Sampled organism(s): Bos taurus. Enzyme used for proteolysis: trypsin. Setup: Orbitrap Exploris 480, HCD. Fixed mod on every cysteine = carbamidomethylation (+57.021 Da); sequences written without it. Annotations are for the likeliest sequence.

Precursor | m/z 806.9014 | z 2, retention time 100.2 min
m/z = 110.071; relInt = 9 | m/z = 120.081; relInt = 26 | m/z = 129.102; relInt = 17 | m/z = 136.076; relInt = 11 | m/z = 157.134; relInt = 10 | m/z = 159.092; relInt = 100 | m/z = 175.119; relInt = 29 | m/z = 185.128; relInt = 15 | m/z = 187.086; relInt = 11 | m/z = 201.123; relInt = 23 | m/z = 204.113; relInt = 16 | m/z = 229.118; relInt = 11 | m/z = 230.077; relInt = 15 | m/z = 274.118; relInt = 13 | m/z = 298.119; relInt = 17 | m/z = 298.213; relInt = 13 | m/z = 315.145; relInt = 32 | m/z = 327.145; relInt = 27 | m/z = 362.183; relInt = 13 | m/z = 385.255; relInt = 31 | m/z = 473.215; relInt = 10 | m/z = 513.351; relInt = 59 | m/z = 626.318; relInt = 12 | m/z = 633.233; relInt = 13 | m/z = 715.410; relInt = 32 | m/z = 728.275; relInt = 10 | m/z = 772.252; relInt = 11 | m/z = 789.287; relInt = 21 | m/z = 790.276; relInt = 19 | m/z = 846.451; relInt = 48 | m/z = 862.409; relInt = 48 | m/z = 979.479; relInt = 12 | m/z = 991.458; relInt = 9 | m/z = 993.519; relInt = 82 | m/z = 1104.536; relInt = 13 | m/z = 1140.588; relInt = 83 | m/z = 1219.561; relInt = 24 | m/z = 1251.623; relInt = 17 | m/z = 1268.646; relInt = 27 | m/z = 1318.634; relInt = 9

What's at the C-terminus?
Residue: arginine (R).

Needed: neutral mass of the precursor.
A neutral mass of 1611.788 Da follows from (m/z − 1.00728) × 2.

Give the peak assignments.
175.119 (y(1) +R), 385.255 (y(3) +PL), 513.351 (y(4) +K), 715.410 (y(6) +SD), 846.451 (y(7) +M), 993.519 (y(8) +F), 1140.588 (y(9) +F), 1268.646 (y(10) +Q), 473.215 (b(4)), 1251.623 (y(10)-NH3), 626.318 (y(10)-NH3 2+), 327.145 (b(3)-H2O), 274.118 (int(SW)), 315.145 (int(WQ)), 120.081 (immonium F), 159.092 (immonium W)

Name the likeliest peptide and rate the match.
  ASWQFFMSDKPLR, probability 99%

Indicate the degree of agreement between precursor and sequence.
Taking 806.9007 as the calculated m/z, the error equals +0.9 ppm.

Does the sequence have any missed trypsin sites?
Missed sites: 0.

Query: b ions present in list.
b4.

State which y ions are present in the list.
y1, y3, y4, y6, y7, y8, y9 and y10.